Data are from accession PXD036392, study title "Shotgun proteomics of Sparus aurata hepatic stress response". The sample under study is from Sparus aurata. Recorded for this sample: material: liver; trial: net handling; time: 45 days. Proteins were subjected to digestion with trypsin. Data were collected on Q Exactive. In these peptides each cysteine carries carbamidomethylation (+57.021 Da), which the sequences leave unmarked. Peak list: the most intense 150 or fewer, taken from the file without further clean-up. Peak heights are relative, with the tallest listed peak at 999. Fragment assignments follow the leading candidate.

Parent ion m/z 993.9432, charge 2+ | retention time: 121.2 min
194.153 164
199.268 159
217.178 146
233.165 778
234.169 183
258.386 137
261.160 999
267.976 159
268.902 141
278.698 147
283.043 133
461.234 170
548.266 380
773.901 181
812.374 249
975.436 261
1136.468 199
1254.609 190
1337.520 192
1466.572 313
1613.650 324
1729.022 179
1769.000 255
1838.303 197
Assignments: 461.234 y4, 548.266 y5, 812.374 y7, 975.436 y8, 1337.520 y11, 1466.572 y12, 1613.650 y13, 261.160 b2, 233.165 a2, 234.169 a2 isotope
Candidate sequences:
1. FLLFEDSCYTYSQADK - very high
Modified residues: only the fixed ones
Error: +0.1 ppm
Matched intensity: 62%
Bonds covered: 8 of 15
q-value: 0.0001
Source protein: long-chain-fatty-acid--CoA ligase (LOC115579707, A0A671Y3E7)
Organism: Sparus aurata
Precursor neutral mass: 1985.872 Da
Residues the ladder does not order: F1-L2, D6-C8, T10-Y11, Q13-K16